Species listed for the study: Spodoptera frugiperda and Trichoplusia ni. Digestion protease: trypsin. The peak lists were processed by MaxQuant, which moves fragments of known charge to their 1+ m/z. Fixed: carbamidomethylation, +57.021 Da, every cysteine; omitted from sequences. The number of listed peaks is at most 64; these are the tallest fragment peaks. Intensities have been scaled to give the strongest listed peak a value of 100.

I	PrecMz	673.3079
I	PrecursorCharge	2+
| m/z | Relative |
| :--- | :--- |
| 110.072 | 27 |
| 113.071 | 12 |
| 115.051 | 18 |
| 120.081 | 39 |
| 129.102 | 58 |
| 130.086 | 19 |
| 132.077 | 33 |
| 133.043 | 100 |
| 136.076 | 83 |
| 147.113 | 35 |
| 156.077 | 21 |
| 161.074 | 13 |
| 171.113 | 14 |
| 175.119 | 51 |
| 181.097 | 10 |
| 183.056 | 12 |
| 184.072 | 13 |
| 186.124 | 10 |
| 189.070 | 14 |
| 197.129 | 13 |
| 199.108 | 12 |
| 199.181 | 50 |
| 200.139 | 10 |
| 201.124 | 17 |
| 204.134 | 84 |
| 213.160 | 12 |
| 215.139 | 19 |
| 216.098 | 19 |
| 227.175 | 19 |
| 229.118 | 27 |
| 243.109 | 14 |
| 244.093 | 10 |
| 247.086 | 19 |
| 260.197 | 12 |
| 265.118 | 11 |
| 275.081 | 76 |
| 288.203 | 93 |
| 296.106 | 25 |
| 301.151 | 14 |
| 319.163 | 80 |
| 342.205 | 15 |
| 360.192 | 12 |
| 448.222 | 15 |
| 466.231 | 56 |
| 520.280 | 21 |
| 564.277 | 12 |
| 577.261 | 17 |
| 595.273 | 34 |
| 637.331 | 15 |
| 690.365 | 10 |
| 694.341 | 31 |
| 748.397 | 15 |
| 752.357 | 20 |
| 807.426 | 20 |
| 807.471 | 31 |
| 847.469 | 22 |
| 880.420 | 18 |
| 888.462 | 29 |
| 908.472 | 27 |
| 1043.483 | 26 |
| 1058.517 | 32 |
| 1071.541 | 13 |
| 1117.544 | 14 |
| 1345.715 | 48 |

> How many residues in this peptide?
Length: 12 residues.

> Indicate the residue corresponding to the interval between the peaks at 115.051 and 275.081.
Observed difference: 160.030. Matching residue: cysteine (C) with carbamidomethylation. Residue mass: 160.031.

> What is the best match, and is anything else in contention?
1) GGCYTLVEFN(deam)GK [0.99]

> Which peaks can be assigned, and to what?
147.113	y1
204.134	y2
319.163	y3
466.231	y4
595.273	y5
694.341	y6
807.426	y7
908.472	y8
1071.541	y9
115.051	b2
275.081	b3
129.102	y1-H2O
130.086	y1-NH3
186.124	y2-H2O
301.151	y3-H2O
448.222	y4-H2O
577.261	y5-H2O
247.086	a3
342.205	internal LVE
120.081	imm(F)
133.043	imm(C(cam))
136.076	imm(Y)

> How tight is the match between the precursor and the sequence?
The m/z should be 673.3083 in theory, so the error is -0.6 ppm.

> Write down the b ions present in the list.
b2 and b3.

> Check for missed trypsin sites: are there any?
Zero.

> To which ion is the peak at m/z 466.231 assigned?
Ion: y4. m/z: 466.231. Corresponds to the last 4 residues (FNGK), charge 1+.